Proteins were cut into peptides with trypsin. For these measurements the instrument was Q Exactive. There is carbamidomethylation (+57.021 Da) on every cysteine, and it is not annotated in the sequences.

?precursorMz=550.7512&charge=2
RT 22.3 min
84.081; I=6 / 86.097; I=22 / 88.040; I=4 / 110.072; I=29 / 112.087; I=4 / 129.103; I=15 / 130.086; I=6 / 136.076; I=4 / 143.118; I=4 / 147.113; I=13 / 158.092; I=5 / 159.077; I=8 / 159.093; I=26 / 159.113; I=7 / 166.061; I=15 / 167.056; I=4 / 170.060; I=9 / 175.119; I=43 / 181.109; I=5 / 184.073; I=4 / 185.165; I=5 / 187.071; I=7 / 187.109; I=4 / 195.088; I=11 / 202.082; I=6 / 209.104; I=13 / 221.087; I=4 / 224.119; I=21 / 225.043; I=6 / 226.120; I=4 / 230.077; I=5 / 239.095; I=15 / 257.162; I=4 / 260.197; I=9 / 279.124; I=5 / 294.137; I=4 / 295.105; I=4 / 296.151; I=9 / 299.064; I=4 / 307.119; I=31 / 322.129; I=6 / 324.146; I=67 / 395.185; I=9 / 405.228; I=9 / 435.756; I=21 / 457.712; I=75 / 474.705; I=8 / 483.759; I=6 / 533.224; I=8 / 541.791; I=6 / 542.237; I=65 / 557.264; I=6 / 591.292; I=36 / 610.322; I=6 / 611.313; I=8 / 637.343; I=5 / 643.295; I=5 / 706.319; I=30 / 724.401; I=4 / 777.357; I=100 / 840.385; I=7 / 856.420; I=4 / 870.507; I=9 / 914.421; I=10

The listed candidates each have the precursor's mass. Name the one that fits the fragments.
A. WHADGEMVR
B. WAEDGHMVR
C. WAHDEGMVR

Choice A (WHADGEMVR). Matched fragment ions of the b and y series: 10 for A, 4 for B and 8 for C.

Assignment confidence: 99%
Assignments:
175.119,y1
405.228,y3
591.292,y5
296.151,y5^2
706.319,y6
777.357,y7
914.421,y8
457.712,y8^2
324.146,b2
395.185,b3
158.092,y1-NH3
257.162,y2-NH3
542.237,precursor-NH3^2
159.077,int AD-CO
181.109,int HA-CO
187.071,int AD
209.104,int HA
88.040,imm D
110.072,imm H
112.087,imm R-NH3
159.093,imm W